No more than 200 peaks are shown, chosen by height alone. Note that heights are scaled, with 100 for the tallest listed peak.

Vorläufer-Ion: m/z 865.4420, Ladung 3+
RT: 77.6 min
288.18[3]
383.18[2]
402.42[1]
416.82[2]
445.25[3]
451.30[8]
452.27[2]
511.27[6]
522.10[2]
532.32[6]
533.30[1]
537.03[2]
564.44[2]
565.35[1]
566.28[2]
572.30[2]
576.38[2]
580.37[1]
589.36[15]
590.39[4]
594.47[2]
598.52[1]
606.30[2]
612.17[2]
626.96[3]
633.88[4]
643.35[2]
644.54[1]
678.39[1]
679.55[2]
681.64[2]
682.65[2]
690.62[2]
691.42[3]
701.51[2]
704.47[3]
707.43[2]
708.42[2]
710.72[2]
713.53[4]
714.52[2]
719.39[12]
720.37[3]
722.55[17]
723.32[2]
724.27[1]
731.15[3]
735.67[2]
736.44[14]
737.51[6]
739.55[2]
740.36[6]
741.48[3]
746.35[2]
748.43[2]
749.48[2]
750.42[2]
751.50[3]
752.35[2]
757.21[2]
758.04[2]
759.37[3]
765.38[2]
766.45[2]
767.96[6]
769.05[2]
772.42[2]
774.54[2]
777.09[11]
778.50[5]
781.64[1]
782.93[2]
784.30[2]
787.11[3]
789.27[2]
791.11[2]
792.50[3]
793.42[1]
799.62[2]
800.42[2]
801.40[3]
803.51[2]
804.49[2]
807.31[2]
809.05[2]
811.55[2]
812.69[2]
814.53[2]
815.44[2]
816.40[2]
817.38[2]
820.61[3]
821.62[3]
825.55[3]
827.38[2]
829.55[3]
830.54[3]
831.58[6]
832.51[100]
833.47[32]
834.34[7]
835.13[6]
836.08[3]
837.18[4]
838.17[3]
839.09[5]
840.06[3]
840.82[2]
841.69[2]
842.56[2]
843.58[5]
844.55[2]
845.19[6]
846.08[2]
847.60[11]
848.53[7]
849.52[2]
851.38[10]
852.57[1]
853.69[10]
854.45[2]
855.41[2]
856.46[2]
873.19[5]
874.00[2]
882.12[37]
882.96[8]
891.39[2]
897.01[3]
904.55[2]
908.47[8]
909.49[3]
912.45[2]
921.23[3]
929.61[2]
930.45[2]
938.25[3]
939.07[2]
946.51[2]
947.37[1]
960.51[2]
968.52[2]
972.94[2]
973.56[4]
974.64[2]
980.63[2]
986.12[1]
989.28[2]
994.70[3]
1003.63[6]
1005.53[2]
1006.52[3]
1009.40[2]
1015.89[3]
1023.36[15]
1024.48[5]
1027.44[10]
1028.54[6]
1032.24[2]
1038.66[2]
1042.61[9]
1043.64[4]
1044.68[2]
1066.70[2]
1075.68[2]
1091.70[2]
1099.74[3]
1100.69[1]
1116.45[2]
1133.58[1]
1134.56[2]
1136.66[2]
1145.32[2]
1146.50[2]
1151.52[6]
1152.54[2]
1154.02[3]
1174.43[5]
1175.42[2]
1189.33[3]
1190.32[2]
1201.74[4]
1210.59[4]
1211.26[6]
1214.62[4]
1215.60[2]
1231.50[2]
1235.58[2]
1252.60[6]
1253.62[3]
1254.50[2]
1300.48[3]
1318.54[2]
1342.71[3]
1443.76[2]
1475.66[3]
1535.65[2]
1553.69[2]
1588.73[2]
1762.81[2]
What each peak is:
  288.18 y_2
  445.25 y_3
  532.32 y_4
  533.30 y_4 13C
  572.30 y_5-17
  589.36 y_5
  590.39 y_5 13C
  719.39 b_4
  720.37 b_4 13C
  722.55 b_11^2
  736.44 y_6
  737.51 y_6 13C
  777.09 y_14^2
  832.51 b_5
  851.38 y_7
  852.57 y_7 13C
  882.12 y_16^2
  908.47 y_8
  909.49 y_8 13C
  1042.61 b_7
  1043.64 b_7 13C
  1099.74 b_8
  1100.69 b_8 13C
  1151.52 y_10
  1152.54 y_10 13C
  1154.02 b_19^2
  1210.59 b_20^2
  1214.62 b_9
  1215.60 b_9 13C
  1252.60 y_11
  1253.62 y_11 13C
  1342.71 b_10
Suggested sequence: [TMTpro]-ADDLLPLGDQTQDGDFGSR[Deamidated]LR
Certainty: 90%
Molecular formula: C104[13C]7H177N29[15N]2O40; Calculated monoisotopic mass: 2593.2945 Da; Precursor mass error: +3.7 ppm; Matched intensity: 38%; Cleavages seen: 15 of 20; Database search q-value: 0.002; Protein match: U4/U6.U5 tri-snRNP-associated protein 1 (SART1, O43290); Position in protein: 420-440; Residues the ladder does not order: A1-L4, P6-L7, Q12-D13

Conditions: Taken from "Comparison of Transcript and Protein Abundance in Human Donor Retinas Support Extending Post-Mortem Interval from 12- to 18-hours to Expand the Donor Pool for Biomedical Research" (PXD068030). This sample is of Homo sapiens origin. Sample details: material: retina (macular punch inferior to fovea); mixed in multiplex: post-mortem interval 12 h and 18 h, 7 donors; fraction: high pH fraction 20% acetonitrile. The peptides result from digestion with trypsin. MS instrument: Orbitrap Eclipse | fragmentation: CID. The fragment scans are low resolution (about ±0.5 m/z).